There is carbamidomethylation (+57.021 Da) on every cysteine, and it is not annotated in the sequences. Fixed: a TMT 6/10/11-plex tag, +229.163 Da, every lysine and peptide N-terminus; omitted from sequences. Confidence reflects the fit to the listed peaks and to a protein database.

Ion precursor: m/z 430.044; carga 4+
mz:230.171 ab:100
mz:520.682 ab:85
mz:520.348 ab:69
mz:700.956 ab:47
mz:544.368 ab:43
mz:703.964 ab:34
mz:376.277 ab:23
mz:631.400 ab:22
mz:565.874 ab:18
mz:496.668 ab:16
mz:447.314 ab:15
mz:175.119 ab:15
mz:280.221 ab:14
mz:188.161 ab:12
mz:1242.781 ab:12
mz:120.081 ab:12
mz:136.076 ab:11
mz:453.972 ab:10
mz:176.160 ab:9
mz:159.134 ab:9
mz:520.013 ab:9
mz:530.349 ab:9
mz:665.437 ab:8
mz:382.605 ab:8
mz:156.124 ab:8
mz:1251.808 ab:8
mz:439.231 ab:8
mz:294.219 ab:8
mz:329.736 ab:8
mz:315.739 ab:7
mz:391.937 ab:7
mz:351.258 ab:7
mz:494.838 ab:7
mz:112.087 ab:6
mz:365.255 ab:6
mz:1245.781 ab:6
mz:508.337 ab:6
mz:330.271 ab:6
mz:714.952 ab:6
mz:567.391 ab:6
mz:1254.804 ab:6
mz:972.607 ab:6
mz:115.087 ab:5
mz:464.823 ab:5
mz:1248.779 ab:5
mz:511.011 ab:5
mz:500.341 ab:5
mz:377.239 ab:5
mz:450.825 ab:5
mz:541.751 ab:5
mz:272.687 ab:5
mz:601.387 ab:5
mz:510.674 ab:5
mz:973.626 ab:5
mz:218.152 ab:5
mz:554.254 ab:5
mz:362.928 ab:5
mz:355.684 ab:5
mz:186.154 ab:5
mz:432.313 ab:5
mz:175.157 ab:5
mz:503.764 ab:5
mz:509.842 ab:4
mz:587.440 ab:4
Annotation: {"tag ion": 230.171, "y3": 544.368, "y1": 376.277, "y4": 631.400, "y7^2": 565.874, "y2": 447.314, "y6^2": 530.349, "b1^2": 294.219, "b2^2": 329.736, "b5^3": 391.937, "y5^2": 494.838, "b3^2": 365.255, "int. AAK": 500.341, "y3^2": 272.687, "b4^3": 362.928}
Top candidate: KAAKSPAK
P(correct): 99%
Formula: C67[13C]16H145N15[15N]4O18
Matched intensity: 34%
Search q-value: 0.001
Observed mass: 1716.147 Da
Order not shown by the fragments: none

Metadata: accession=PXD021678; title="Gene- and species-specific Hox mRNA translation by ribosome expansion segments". The origin of the sample is Mus musculus. The sample: strain: C3H/10T1/2; material: cell lysate; extract: 4xS1m aptamer RNA pulldown, RNase A eluate. Digestion: trypsin. Instrument and fragmentation method: LTQ Orbitrap Elite, HCD.